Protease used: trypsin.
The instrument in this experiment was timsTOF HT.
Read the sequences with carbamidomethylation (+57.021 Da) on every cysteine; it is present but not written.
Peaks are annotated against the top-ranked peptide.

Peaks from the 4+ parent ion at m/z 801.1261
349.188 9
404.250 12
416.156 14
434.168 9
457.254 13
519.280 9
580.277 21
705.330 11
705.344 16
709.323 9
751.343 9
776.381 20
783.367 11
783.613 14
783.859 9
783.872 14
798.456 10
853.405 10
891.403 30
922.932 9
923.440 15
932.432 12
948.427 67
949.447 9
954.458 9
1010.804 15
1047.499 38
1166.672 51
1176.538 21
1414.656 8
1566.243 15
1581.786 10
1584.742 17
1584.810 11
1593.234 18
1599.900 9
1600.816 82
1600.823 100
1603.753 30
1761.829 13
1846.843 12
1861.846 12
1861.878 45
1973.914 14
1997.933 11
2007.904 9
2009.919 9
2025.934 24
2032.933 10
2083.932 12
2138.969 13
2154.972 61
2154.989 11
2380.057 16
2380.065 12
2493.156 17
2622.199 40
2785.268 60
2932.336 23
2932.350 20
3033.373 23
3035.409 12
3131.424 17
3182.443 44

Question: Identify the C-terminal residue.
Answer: Lysine [K].

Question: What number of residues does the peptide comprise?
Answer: 30 amino acid residues.

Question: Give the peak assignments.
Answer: 404.250: y3 | 519.280: y4 | 580.277: b5 | 705.344: y6 | 709.323: b6 | 776.381: y7 | 783.367: y29(4+) | 783.613: y29(4+) iso1 | 783.859: y29(4+) iso2 | 891.403: y8 | 922.932: b18-H2O(2+) | 923.440: b18-H2O(2+) iso1 | 948.427: y9 | 1047.499: y10 | 1176.538: y11 | 1603.753: b15 | 1761.829: b17 | 1997.933: a19 | 2007.904: b19-H2O | 2025.934: b19 | 2154.972: b20 | 2380.065: y23 | 2493.156: y24 | 2622.199: y25 | 2785.268: y26 | 2932.336: y27 | 3033.373: y28

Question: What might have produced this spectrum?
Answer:
#1 APTFYELYANGPHAATGTYEVGDADADKEK (prob. 99%)